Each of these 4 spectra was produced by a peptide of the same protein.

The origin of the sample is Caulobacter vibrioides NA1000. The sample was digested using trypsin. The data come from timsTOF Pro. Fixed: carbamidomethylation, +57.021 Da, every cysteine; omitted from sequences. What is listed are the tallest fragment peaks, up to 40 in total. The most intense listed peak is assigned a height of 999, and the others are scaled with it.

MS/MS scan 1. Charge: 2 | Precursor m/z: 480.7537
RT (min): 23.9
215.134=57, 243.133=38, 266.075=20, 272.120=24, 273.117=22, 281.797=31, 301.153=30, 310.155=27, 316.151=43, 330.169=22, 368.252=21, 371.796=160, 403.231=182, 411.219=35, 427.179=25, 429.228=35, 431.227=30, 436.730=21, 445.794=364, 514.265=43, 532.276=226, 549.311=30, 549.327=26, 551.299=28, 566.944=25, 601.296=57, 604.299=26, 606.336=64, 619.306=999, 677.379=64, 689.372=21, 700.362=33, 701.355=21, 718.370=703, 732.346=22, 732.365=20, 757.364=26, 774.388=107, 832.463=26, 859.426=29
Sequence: EIVSELDR, probability 99%
Labelled peaks: 403.231 is y3 | 532.276 is y4 | 619.306 is y5 | 310.155 is y5++ | 718.370 is y6 | 243.133 is b2 | 429.228 is b4 | 273.117 is y2-NH3 | 514.265 is y4-H2O | 601.296 is y5-H2O | 301.153 is y5-H2O++ | 700.362 is y6-H2O | 701.355 is y6-NH3 | 411.219 is b4-H2O | 316.151 is VSE internal

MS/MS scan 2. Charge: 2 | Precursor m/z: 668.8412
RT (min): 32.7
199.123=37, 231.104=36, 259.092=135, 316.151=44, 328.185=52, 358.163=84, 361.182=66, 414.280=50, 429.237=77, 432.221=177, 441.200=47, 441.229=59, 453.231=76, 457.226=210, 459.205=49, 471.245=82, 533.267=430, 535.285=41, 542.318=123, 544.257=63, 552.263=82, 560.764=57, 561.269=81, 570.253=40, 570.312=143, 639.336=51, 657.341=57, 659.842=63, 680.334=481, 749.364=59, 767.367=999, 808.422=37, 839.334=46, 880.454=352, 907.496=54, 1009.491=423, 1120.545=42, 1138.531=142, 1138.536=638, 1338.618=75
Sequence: VVEEISFTAADR, probability 99%
Labelled peaks: 361.182 is y3 | 432.221 is y4 | 533.267 is y5 | 680.334 is y6 | 767.367 is y7 | 880.454 is y8 | 1009.491 is y9 | 1138.536 is y10 | 328.185 is b3 | 457.226 is b4 | 570.312 is b5 | 657.341 is b6 | 749.364 is y7-H2O | 560.764 is y10-H2O++ | 639.336 is b6-H2O | 429.237 is a4 | 542.318 is a5 | 659.842 is precursor-H2O++ | 259.092 is EE internal | 459.205 is EEIS internal | 471.245 is VEEI internal

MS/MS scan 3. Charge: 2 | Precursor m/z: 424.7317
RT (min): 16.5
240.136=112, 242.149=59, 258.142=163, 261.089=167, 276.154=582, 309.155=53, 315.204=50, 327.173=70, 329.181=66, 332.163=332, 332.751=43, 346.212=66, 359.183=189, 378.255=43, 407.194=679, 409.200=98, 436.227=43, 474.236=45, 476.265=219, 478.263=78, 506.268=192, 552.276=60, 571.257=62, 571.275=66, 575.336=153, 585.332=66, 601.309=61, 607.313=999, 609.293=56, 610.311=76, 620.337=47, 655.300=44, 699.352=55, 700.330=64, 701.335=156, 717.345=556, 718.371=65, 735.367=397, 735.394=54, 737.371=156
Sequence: LQTVMEK, probability 98%
Labelled peaks: 276.154 is y2 | 407.194 is y3 | 506.268 is y4 | 607.313 is y5 | 735.367 is y6 | 242.149 is b2 | 258.142 is y2-H2O | 359.183 is y6-H2O++ | 315.204 is a3 | 261.089 is ME internal | 329.181 is QTV internal | 332.163 is TVM internal

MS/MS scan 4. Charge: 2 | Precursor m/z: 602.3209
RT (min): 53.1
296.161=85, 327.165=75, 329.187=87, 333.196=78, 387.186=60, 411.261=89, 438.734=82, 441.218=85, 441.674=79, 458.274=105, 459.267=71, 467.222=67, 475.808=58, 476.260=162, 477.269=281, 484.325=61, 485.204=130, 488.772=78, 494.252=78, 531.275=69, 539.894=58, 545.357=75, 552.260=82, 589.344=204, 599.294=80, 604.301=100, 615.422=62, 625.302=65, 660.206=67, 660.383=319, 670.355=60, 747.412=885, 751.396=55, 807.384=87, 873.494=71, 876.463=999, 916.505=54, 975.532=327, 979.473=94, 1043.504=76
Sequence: DLVESALAMVR, probability 99%
Labelled peaks: 476.260 is y4 | 589.344 is y5 | 660.383 is y6 | 747.412 is y7 | 876.463 is y8 | 438.734 is y8++ | 975.532 is y9 | 387.186 is VESA internal

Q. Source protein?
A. ATP-dependent protease ATPase subunit HslU (hslU, B8GW06).

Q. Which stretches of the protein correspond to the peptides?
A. EIVSELDR (8-15), DLVESALAMVR (102-112), LQTVMEK (382-388), VVEEISFTAADR (389-400).

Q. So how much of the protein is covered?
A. 38 of 430 amino acid residues (9%).